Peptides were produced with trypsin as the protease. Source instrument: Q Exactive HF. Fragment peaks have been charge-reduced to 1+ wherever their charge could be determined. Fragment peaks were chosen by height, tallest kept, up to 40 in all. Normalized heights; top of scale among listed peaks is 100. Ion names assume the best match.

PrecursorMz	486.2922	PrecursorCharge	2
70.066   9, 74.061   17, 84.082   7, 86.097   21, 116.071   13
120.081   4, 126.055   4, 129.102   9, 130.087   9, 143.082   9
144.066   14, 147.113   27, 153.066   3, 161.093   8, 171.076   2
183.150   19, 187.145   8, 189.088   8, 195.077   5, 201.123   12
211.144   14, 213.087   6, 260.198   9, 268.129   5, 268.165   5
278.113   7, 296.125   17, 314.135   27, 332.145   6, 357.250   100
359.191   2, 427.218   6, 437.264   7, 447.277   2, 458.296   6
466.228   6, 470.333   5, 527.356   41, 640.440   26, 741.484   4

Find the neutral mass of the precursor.
The m/z less the proton mass (1.00728), all multiplied by 2, is 970.570 Da.

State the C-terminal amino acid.
The residue is lysine (K).

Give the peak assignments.
70.066  immonium P
74.061  immonium T
84.082  immonium K-NH3
86.097  immonium L/I
116.071  a1
129.102  y1-H2O
130.087  y1-NH3
144.066  b1
147.113  y1
161.093  internal ST-CO
171.076  internal ST-H2O
183.150  internal IP-CO
189.088  internal ST
211.144  internal IP
213.087  b2-H2O
260.198  y2
268.165  internal GIP
314.135  b3-H2O
332.145  b3
357.250  y3
359.191  internal STIG
427.218  b4-H2O
470.333  y4
527.356  y5
640.440  y6
741.484  y7

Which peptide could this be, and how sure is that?
1) [Acetyl]-TSTIGIPIK | very strong